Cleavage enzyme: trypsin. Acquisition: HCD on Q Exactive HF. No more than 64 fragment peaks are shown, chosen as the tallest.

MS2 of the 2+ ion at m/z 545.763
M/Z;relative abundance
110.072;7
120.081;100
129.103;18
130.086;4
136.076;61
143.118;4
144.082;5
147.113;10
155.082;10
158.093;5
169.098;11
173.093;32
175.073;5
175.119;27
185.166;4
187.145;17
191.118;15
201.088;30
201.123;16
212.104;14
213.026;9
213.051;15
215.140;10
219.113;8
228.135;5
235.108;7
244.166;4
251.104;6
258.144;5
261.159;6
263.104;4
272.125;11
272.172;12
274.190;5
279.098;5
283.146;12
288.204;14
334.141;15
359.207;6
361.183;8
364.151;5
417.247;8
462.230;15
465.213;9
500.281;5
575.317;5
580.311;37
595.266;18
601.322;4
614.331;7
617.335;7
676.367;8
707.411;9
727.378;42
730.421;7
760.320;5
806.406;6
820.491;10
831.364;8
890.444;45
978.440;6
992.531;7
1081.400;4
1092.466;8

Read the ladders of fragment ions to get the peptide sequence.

Precursor m/z 545.763 at 2+ works out to 1089.511 Da neutral mass.

The y series goes from the C-terminus, and its starting value is water plus a proton (19.018):
y1 175.119: +156.101 = R
y2 288.204: +113.085 = L/I
y3 417.247: +129.043 = E
y4 580.311: +163.064 = Y
y5 727.378: +147.067 = F
y6 890.444: +163.066 = Y
MH+ minus the last y ion: 200.07 = possibly A + E

Beginning at a proton (1.007), read the b ions from the N-terminus:
b2 201.088: +200.081 = possibly A + E
b3 364.151: +163.063 = Y

Result: {200.081}YFYELR, incomplete where a mass is shown. I and L are not distinguished.

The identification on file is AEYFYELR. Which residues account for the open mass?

200.081: AE, 200.080 by calculation
Whole peptide: calculated 1089.513 Da, measured 1089.511.

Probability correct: 99%
Peaks accounted for: 120.08 imm(F), 136.08 imm(Y), 890.44 y6, 727.38 y5, 580.31 y4, 173.09 a2, 201.09 b2, 175.12 y1, 288.20 y2, 417.25 y3, 364.15 b3, 158.09 y1-NH3